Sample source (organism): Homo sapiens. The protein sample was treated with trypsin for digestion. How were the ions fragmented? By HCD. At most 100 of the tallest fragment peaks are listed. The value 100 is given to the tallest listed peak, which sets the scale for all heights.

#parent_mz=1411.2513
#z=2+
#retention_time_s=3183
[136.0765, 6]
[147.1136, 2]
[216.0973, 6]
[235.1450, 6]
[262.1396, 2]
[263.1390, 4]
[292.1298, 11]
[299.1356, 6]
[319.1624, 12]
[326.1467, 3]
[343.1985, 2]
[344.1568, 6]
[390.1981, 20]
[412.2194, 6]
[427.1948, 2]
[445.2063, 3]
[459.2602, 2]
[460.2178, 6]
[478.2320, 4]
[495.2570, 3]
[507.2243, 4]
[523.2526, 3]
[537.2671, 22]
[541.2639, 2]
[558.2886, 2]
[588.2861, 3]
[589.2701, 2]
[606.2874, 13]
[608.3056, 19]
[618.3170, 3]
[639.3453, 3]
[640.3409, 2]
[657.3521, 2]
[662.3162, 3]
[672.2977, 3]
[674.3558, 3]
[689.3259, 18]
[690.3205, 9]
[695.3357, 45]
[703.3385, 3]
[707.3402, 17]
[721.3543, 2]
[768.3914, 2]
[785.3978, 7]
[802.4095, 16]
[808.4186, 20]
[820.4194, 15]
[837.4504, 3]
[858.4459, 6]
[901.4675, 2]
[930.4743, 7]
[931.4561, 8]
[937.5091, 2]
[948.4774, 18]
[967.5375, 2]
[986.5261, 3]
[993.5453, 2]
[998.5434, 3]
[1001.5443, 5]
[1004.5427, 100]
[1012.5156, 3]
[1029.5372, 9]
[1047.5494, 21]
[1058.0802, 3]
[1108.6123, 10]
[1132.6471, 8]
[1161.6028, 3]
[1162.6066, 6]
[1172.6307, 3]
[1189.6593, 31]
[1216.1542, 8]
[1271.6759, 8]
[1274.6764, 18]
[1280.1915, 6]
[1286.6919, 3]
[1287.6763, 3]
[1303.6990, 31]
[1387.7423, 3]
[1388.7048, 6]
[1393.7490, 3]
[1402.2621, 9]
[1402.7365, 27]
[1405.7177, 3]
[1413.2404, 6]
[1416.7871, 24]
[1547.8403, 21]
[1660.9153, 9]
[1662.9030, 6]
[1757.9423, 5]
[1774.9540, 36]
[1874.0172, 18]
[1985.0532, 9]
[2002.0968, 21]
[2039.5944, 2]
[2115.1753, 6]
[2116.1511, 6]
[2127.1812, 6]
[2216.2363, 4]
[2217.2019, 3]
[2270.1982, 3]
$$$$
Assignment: VYQSQTIQVNLMLNGKPVISAFAGDK, 99%
Modified residues: none | Calculated mass: 2820.4844 Da | Taxon: Homo sapiens | Neutral mass: 2820.488 Da
Ions assigned: 147.1136: y(1); 262.1396: y(2); 319.1624: y(3); 390.1981: y(4); 537.2671: y(5); 608.3056: y(6); 695.3357: y(7); 808.4186: y(8); 1004.5427: y(10); 1132.6471: y(11); 1189.6593: y(12); 1303.6990: y(13); 1416.7871: y(14); 1547.8403: y(15); 1660.9153: y(16); 1774.9540: y(17); 1874.0172: y(18); 937.5091: y(18)++; 2002.0968: y(19); 1001.5443: y(19)++; 2115.1753: y(20); 1058.0802: y(20)++; 2216.2363: y(21); 1108.6123: y(21)++; 1172.6307: y(22)++; 1216.1542: y(23)++; 1280.1915: y(24)++; 263.1390: b(2); 478.2320: b(4); 606.2874: b(5); 707.3402: b(6); 820.4194: b(7); 948.4774: b(8); 1047.5494: b(9); 1161.6028: b(10); 1274.6764: b(11); 1405.7177: b(12); 2127.1812: b(19); 986.5261: y(10)-H2O; 1286.6919: y(13)-NH3; 1757.9423: y(17)-NH3; 1985.0532: y(19)-NH3; 460.2178: b(4)-H2O; 588.2861: b(5)-H2O; 589.2701: b(5)-NH3; 689.3259: b(6)-H2O; 690.3205: b(6)-NH3; 802.4095: b(7)-H2O; 930.4743: b(8)-H2O; 931.4561: b(8)-NH3; 1029.5372: b(9)-H2O; 1388.7048: b(12)-NH3; 998.5434: b(18)-H2O++; 1271.6759: b(24)-H2O++; 235.1450: a(2); 1402.2621: p-H2O++; 1402.7365: p-NH3++; 216.0973: int QS; 292.1298: int YQ; 326.1467: int QSQ-H2O; 343.1985: int QTI; 344.1568: int QSQ; 445.2063: int QSQT; 507.2243: int YQSQ; 136.0765: imm Y